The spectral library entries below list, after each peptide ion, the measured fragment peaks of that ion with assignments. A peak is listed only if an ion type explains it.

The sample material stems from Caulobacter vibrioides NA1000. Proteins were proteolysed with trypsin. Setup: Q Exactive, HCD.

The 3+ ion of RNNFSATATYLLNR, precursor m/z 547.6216
120.081 334 immonium F
136.075 577 immonium Y
145.097 115 internal AT-CO
155.081 106 internal AT-H2O
173.092 117 internal AT
175.119 442 y1
272.135 120 y2-NH3
289.161 236 y2
301.146 236 b5-H2O²⁺
385.190 274 b3
387.188 210 b7-H2O²⁺
402.247 754 y3
422.707 112 b8-H2O²⁺
515.329 999 y4
532.262 341 b4
601.281 160 b5-H2O
619.293 289 b5
678.392 818 y5
690.330 618 b6
763.380 102 a7
773.365 360 b7-H2O
779.439 780 y6
791.374 248 b7
832.464 141 y7-H2O
834.423 151 a8
850.478 278 y7
862.414 253 b8
933.515 116 y8-H2O
945.445 204 b9-H2O
951.528 121 y8
963.458 95 b9
Certainty: 0.99

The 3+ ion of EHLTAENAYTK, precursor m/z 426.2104
102.055 482 a1
110.071 365 immonium H
116.070 53 y2-NH3²⁺
129.102 999 y1-H2O
130.086 430 y1-NH3
136.075 750 immonium Y
147.112 572 y1
248.159 387 y2
249.096 205 b2-H2O
267.108 209 b2
362.178 86 b3-H2O
380.194 222 b3
411.219 239 y3
463.227 285 b4-H2O
481.236 159 b4
482.256 143 y4
534.264 245 b5-H2O
552.274 151 b5
596.305 153 y5
681.319 47 b6
Certainty: 0.99

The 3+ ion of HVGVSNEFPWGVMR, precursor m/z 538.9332
120.081 817 immonium F
159.092 22 immonium W
175.118 121 y1
209.139 76 a2
237.135 123 b2
256.143 67 internal PW-CO
284.138 100 internal PW
294.156 20 b3
365.229 27 a4
373.193 225 y6²⁺
393.225 128 b4
462.248 324 y4
480.258 26 b5
576.287 64 b6-H2O
594.301 143 b6
648.329 302 y5
695.345 93 a7
706.317 24 b7-NH3
723.341 545 b7
728.359 84 y6-NH3
745.379 999 y6
870.401 94 b8
892.459 23 y7
Certainty: 0.99